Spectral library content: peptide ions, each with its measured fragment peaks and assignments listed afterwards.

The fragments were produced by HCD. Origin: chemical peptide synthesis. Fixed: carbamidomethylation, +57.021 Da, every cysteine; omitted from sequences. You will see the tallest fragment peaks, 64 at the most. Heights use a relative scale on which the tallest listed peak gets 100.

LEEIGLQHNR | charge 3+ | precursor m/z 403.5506
101.071 (4)(imm. Q)  102.055 (9)(imm. E)  110.071 (8)(imm. H)  129.066 (5)
129.102 (5)  141.102 (7)  143.118 (13)(IG-28 internal)  147.113 (4)
169.097 (5)  171.112 (8)(IG internal)  173.128 (6)  175.119 (22)(y1)
195.076 (5)  197.128 (17)  213.087 (4)  215.139 (88)(a2)
225.123 (9)(b2-18)  231.097 (14)(EE-28 internal)  234.145 (6)  241.081 (12)(EE-18 internal)
243.134 (23)(b2)  259.092 (21)(EE internal)  268.638 (9)  269.130 (10)(y4-17^2)
272.135 (6)(y2-17)  277.644 (5)(y4^2)  282.145 (6)(EIG-18 internal)  289.162 (24)(y2)
300.156 (5)(EIG internal)  319.697 (11)  323.908 (17)  324.908 (25)
325.905 (28)  326.173 (3)  334.186 (7)(y5^2)  342.916 (5)
354.171 (10)  357.249 (4)  362.696 (40)(y6^2)  367.234 (4)
372.175 (5)(b3)  409.192 (7)(y3-17)  410.728 (4)(y7-17^2)  411.186 (6)
419.239 (22)(y7^2)  426.220 (53)(y3)  446.271 (5)  466.240 (5)
474.752 (15)(y8-18^2)  483.755 (5)(y8^2)  530.270 (4)  536.271 (6)(y4-18)
537.252 (16)(y4-17)  539.273 (6)(y9-18^2)  541.333 (6)  548.281 (4)(y9^2)
554.279 (58)(y4)  607.288 (15)  638.387 (16)  667.364 (16)(y5)
694.317 (19)  707.359 (13)(y6-17)  724.384 (100)(y6)  837.469 (20)(y7)
Assignment confidence: very high

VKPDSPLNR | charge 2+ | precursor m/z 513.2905
129.102 (56)  183.149 (4)  228.171 (28)(b2)  390.704 (2)(y7-18^2)
399.709 (38)(y7^2)  463.757 (9)(y8^2)  499.299 (2)(y4)  586.331 (11)(y5)
701.359 (2)(y6)  798.410 (100)(y7)
Assignment confidence: very high

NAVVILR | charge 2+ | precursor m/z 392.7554
110.071 (1)  113.071 (7)  115.050 (2)  115.086 (1)
116.070 (1)  120.081 (2)  124.039 (1)  140.082 (2)
141.066 (16)  143.118 (7)(AV-28 internal)  156.113 (2)  158.092 (58)(a2)
168.077 (1)(b2-18)  169.061 (3)(b2-17)  171.112 (3)(AV internal)  171.149 (5)(VV-28 internal)
175.119 (32)(y1)  185.165 (6)(VI-28 internal)  186.087 (30)(b2)  199.144 (6)(VV internal)
199.179 (2)(IL-28 internal)  213.160 (5)(VI internal)  223.107 (11)  226.119 (10)
227.174 (3)(IL internal)  240.134 (3)  251.102 (5)  252.171 (1)
254.933 (1)  255.145 (1)  257.161 (1)(a3)  267.145 (3)(b3-18)
268.129 (7)(b3-17)  269.128 (1)  270.182 (1)(AVV internal)  271.176 (15)(y2-17)
280.165 (5)  285.155 (17)(b3)  287.135 (1)  288.203 (14)(y2)
304.162 (3)  305.207 (2)  312.228 (4)(VVI internal)  326.243 (1)(VIL internal)
339.202 (8)  340.725 (4)  350.169 (1)  367.198 (2)(b4-17)
375.729 (5)  384.262 (6)(y3-17)  401.287 (39)(y3)  442.276 (1)
452.288 (1)  483.330 (3)(y4-17)  500.355 (100)(y4)  510.340 (1)
571.319 (3)  582.399 (2)(y5-17)  599.424 (70)(y5)  609.403 (2)
613.328 (3)  670.351 (28)  670.464 (8)(y6)  680.445 (22)
Assignment confidence: very high